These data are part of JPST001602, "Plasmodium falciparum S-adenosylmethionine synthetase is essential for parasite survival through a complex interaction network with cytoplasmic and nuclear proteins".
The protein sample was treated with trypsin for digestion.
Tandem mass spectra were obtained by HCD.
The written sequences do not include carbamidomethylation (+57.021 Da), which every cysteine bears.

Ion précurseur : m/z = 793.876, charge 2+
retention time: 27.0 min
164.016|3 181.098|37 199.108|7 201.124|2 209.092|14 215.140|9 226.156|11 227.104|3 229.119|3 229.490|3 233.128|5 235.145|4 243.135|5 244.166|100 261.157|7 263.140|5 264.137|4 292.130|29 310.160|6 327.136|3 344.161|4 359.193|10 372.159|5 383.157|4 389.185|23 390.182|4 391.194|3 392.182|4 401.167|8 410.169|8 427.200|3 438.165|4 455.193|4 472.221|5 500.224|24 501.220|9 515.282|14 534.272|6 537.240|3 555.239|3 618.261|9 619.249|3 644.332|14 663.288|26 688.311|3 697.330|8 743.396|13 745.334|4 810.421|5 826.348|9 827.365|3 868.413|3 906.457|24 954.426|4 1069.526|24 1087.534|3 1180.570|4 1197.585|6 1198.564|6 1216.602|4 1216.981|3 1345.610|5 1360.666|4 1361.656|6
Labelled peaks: y2 (244.166) | y3 (359.193) | y5 (515.282) | y6 (644.332) | y7 (743.396) | y8 (906.457) | y9 (1069.526) | y10 (1197.585) | b2 (227.104) | y2-H2O (226.156) | y10-NH3 (1180.570) | b2-H2O (209.092) | b3-H2O (372.159) | b5-H2O (663.288) | b6-H2O (826.348) | a2 (199.108) | internal VE-CO (201.124) | internal VE (229.119) | internal YV-CO (235.145) | internal YV (263.140) | internal YQ-CO (264.137) | internal YQ (292.130) | internal YY (327.136) | internal PYQ (389.185) | internal YVE (392.182) | internal EGVD (401.167) | internal YQY (455.193) | internal YQYY (618.261)
Best hit: EPYQYYVEGVDPK
Certainty: near certain, 99%
Other candidates: none
Molecular formula: C74H103N15O24 | Theoretical neutral mass: 1585.7300 Da | Bond coverage: 9 of 12 | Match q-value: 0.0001 | Order taken from the database: E1-P2, G9-V10, P12-K13